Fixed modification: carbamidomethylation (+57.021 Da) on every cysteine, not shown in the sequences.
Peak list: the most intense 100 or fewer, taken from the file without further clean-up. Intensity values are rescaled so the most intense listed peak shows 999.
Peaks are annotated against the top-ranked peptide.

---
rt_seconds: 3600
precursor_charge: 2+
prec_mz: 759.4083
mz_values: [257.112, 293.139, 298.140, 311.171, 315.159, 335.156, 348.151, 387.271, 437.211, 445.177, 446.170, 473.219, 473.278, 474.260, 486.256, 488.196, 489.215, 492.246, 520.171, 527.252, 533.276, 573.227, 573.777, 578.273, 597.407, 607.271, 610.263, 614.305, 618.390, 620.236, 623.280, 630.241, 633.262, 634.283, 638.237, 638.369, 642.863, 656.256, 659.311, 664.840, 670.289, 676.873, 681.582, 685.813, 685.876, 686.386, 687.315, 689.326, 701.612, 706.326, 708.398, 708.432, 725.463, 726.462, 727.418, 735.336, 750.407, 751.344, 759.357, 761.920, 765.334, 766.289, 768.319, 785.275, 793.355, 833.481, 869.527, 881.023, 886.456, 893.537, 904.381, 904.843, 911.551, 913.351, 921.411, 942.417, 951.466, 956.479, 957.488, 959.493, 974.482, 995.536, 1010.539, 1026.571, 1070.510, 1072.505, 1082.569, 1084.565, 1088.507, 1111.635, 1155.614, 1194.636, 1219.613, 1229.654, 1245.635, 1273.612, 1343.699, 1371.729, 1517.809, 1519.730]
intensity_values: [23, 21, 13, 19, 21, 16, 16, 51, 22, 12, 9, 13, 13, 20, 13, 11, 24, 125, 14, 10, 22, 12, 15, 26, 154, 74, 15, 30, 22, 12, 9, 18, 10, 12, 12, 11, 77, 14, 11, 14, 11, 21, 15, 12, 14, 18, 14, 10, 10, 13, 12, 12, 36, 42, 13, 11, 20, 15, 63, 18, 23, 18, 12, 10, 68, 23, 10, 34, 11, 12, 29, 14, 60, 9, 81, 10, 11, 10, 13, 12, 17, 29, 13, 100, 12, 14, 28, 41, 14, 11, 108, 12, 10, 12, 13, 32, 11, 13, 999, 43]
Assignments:
y3 387.27
y5 597.41
y6 725.46
y7 911.55
y8 1026.57
y9 1155.61
y11²⁺ 685.88
b4 492.25
b5 607.27
b6 793.36
b7 921.41
b11 1343.70
y11-H2O²⁺ 676.87
b7-NH3 904.38
b10-NH3²⁺ 614.31
prec-H2O²⁺ 750.41
prec 1517.81
Interpretation: FSKEDWQPILVR
ID confidence: 99%
Competing matches: none
Modifications: none
Share of listed intensity explained: 58%
Cleavages seen: 8 of 11
Protein: Dihaem cytochrome c (SAMN05444388_10669, A0A1M5PVF5)
Taxon: Flavobacterium johnsoniae
Order not shown by the fragments: S2-K3, P8-I9, L10-V11

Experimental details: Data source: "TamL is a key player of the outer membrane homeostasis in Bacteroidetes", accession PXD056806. Organism(s): Flavobacterium johnsoniae. The sample: medium: CYE medium. Proteolysis was carried out with trypsin. Instrument of acquisition: timsTOF Pro.